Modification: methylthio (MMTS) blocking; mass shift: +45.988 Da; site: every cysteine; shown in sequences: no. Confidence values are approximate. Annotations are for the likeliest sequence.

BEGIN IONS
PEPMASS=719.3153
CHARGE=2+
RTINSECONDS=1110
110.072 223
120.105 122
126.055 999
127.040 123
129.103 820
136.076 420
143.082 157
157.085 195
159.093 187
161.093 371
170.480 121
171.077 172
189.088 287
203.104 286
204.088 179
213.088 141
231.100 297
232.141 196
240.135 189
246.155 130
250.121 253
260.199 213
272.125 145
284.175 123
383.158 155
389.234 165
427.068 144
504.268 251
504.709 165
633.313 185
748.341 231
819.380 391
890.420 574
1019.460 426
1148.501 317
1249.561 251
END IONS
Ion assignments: y2 +KI 260.199 | y4 +DE 504.268 | y5 +E 633.313 | y6 +D 748.341 | y7 +A 819.380 | y8 +A 890.420 | y9 +E 1019.460 | y10 +E 1148.501 | y11 +T 1249.561 | b2 +TS 189.088 | b2-18 171.077 | b3-18 272.125 | a2 161.093 | int. AA 143.082 | int. TE-28 203.104 | int. TE-18 213.088 | int. TE 231.100
Interpretation: TSTEEAADEDEKI
Match probability: 99%
Formula: C57H92N14O29; Calculated monoisotopic mass: 1436.6155 Da; Mass error: +0.4 ppm; Share of listed intensity explained: 49%; Bonds covered: 9 of 12; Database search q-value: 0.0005; Neutral mass: 1436.616 Da; Stretches of unproven order: T1-S2, D10-E11, K12-I13

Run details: The sample analysed here came from Saccharomyces cerevisiae. Experimental condition: material: mitochondria; method: Orbitrap Exploris 480, DDA positive mode. Protein digestion was performed with trypsin.